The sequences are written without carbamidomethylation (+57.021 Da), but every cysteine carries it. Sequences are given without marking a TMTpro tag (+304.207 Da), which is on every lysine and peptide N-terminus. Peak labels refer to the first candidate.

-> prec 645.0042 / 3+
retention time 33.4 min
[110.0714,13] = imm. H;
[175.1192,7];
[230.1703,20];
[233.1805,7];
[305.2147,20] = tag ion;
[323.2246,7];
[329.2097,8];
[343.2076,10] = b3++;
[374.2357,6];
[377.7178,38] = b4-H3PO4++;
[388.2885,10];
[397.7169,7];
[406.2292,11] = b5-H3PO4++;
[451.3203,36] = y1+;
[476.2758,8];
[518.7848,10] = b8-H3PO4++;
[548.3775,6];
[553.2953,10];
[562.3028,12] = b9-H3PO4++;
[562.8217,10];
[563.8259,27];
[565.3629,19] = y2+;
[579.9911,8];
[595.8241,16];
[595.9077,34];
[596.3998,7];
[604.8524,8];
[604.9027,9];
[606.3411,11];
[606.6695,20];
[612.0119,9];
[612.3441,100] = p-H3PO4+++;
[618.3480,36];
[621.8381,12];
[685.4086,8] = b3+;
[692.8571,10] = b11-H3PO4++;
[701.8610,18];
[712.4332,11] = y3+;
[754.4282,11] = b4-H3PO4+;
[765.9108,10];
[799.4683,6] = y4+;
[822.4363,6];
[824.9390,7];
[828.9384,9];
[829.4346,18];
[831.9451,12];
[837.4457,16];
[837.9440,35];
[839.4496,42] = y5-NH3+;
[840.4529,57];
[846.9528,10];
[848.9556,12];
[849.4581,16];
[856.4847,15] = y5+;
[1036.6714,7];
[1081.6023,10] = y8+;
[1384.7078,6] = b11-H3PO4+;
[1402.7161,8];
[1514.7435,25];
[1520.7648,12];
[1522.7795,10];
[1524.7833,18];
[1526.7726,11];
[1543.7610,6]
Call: RSHS[+79.9663]GPAGSFNK
Assignment confidence: 0.99
Formula: C68[13C]14H132N21[15N]4O26P | Error: +2.3 ppm | Intensity explained: 38% | Bond coverage: 7 of 11 | Taxon: Homo sapiens | Residues whose order the peaks leave open: R1-H3, G5-A7

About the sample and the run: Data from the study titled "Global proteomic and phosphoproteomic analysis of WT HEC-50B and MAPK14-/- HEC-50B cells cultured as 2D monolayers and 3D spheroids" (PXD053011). Sample source (organism): Homo sapiens. Sample conditions: strain: HEC-50B; material: cells; time: 12 days culture; extract: phosphopeptides (Fe-NTA enrichment); mixed conditions: wild type and MAPK14 knockout, 2D monolayer and 3D spheroid; fraction: 3. Cleavage enzyme: trypsin. Fragment spectra were generated by HCD and measured on Orbitrap Exploris 480.